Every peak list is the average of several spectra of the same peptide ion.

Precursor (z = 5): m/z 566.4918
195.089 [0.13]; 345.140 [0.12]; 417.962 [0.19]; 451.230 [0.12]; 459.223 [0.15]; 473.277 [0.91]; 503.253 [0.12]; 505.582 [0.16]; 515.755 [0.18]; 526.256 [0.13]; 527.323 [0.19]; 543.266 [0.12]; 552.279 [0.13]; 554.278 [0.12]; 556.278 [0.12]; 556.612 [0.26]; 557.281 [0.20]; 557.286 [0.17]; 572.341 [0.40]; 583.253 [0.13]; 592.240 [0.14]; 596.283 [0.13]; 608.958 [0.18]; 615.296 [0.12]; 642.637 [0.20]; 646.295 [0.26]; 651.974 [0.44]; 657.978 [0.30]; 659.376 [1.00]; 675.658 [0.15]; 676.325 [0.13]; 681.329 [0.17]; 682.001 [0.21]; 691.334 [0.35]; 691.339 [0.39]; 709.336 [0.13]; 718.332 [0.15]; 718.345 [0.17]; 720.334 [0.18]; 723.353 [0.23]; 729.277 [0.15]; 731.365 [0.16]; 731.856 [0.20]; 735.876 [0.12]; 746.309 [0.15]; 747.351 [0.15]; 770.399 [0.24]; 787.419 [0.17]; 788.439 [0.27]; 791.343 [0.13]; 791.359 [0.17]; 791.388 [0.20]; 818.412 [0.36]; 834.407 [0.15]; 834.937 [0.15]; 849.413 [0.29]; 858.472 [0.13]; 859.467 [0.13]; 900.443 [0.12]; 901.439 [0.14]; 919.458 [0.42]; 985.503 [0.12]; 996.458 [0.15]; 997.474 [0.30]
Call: QNHTYRPNRPLTPHEEAQSVGQLR
Est. probability: 0.90
Modifications: none | Elemental formula: C120H190N42O38 | Calculated monoisotopic mass: 2827.4226 Da | Matched intensity: 26% | Bonds covered: 5 of 23 | Order not fixed by the main ion series: Q1-E16, G21-R24
Annotated peaks:
473.277  y4
572.341  y5
659.376  y6
787.419  y7
858.472  y8
681.329  b17^3
770.399  y7-NH3
731.365  b12-NH3^2
731.856  b12-NH3^2+i
859.467  y8+i

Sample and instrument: Taxon: Zea mays. Acquired with CID fragmentation.